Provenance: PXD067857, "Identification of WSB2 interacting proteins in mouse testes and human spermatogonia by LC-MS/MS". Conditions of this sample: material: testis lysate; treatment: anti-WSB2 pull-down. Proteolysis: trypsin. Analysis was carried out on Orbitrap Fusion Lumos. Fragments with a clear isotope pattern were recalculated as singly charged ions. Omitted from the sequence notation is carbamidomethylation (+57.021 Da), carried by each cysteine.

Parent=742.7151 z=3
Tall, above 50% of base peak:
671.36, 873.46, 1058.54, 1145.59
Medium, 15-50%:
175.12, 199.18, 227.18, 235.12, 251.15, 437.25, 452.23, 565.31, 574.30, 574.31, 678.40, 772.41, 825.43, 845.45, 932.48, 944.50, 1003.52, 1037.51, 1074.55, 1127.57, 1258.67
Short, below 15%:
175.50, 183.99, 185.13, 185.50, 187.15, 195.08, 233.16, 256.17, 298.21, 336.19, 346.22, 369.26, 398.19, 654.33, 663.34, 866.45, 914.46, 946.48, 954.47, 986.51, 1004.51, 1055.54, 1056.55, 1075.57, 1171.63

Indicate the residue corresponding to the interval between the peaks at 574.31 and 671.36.
The two peaks differ by 97.05; this matches proline (P), residue mass 97.05.

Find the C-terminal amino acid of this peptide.
Residue: arginine (R).

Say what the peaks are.
- 175.12: y1
- 437.25: y3
- 574.31: y4
- 671.36: y5
- 336.19: y5 2+
- 772.41: y6
- 873.46: y7
- 944.50: y8
- 1058.54: y9
- 1171.63: y10
- 1056.55: y18 2+
- 452.23: b4
- 565.31: b5
- 678.40: b6
- 825.43: b7
- 954.47: b8
- 654.33: y5-NH3
- 1037.51: b9-H2O
- 199.18: internal LL-CO
- 227.18: internal LL
- 235.12: internal PH
- 251.15: internal LH

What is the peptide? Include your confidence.
NSLHLLM(ox)ETLNATTPHYVR
Assignment confidence: 0.99

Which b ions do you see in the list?
b4, b5, b6, b7 and b8.

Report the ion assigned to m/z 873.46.
m/z 873.46 corresponds to y7, i.e. the last 7 residues (TTPHYVR), charge 1+.